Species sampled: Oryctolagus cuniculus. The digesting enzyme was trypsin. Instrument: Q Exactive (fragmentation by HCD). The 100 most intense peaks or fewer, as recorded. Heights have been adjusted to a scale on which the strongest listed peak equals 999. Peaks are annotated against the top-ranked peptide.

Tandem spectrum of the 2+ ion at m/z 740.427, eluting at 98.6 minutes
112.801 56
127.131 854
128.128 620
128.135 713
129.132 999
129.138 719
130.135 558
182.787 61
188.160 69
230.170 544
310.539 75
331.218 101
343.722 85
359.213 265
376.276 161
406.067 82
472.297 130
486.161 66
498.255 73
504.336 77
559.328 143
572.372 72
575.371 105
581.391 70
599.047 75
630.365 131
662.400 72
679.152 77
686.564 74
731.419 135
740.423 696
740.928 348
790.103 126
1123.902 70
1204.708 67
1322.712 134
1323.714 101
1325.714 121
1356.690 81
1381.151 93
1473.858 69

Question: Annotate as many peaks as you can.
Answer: 376.276 (y1 +K[+229.1629]), 504.336 (y2 +Q), 575.371 (y3 +A), 662.400 (y4 +S), 359.213 (b1 +[+229.1629]-E), 472.297 (b2 +L), 559.328 (b3 +S), 630.365 (b4 +A), 731.419 (b5 +T), 331.218 (a1), 740.423 (precursor++), 230.170 (whole tag), 127.131 (reporter), 128.128 (reporter), 128.135 (reporter), 129.132 (reporter), 129.138 (reporter), 130.135 (reporter), 740.928 (precursor++ M+1)

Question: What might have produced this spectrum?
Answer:
1. [+229.1629]-ELSATSSAQK[+229.1629], confident

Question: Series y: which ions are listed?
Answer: y1, y2, y3 and y4.

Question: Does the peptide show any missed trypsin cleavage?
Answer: No site was missed.

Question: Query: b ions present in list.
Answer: b1, b2, b3, b4 and b5.